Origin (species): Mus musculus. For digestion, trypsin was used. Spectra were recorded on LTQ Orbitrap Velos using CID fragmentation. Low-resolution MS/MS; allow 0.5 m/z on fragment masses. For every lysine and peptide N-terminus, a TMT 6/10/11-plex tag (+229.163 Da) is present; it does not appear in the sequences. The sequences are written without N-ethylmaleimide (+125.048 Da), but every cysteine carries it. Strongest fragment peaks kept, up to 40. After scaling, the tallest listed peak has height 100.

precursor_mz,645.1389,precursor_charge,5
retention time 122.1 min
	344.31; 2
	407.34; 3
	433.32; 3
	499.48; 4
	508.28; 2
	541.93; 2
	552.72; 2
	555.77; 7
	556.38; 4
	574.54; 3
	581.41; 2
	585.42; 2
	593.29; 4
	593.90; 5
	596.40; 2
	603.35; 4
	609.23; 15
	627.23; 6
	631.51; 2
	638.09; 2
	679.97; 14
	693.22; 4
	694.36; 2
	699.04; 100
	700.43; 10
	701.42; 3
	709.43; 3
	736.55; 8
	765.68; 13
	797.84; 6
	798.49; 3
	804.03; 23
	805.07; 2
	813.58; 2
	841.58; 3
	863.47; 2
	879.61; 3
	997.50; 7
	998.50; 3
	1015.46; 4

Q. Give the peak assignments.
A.
| m/z | ion |
|---|---|
| 585.42 | b3 |
| 609.23 | y12 3+ |
| 679.97 | y14 3+ |
| 699.04 | y15 3+ |
| 700.43 | b4 |
| 736.55 | y16 3+ |
| 765.68 | y17 3+ |
| 804.03 | y18 3+ |
| 813.58 | b5 |
| 997.50 | b7-H2O |
| 998.50 | b7-H2O isotope |
| 1015.46 | b7 |

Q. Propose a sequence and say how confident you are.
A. ILEDLDSLGVLVCYMHNHNHSTK, confident

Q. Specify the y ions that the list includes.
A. y12, y14, y15, y16, y17 and y18.

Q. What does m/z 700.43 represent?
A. m/z: 700.43 | Ion: b4 | Description: the first 4 residues (ILED), charge 1+

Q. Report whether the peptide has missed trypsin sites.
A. Missed sites: 0.